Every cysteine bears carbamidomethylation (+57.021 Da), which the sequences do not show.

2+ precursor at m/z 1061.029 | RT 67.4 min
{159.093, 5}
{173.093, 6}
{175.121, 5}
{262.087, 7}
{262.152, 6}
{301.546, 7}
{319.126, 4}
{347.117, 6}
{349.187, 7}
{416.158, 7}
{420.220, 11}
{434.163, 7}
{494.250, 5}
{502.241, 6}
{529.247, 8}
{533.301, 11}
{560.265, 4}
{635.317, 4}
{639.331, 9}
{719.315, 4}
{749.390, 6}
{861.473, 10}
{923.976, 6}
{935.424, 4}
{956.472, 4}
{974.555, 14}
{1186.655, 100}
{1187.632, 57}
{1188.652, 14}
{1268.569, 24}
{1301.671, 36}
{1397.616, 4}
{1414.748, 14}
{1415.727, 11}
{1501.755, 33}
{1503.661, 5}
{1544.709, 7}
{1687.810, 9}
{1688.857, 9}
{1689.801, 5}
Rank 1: TATCWSLDPDLTNILASSR (prob. 99%)
Backbone bonds with an ion: 12 of 18; Order not shown by the fragments: T1-A2, T3-C4, W5-S6, P9-D10, T12-I14
Labelled peaks:
y11	1186.66
y12	1301.67
y13	1414.75
y9	974.56
y4	420.22
y5	533.30
y8	861.47
y3	349.19
int(TC)	262.09
b4-H2O	416.16
b4	434.16
b2	173.09
int(CW)	347.12
y2	262.15
y1	175.12
imm W	159.09

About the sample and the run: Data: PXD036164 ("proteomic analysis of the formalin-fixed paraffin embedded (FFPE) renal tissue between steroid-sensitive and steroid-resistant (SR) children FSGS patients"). The specimen is from Homo sapiens. The sample: material: kidney biopsy, formalin-fixed paraffin-embedded; clinical group: focal segmental glomerulosclerosis (children). The protease used was trypsin. Peptides were fragmented with HCD and the spectra were recorded on Q Exactive HF.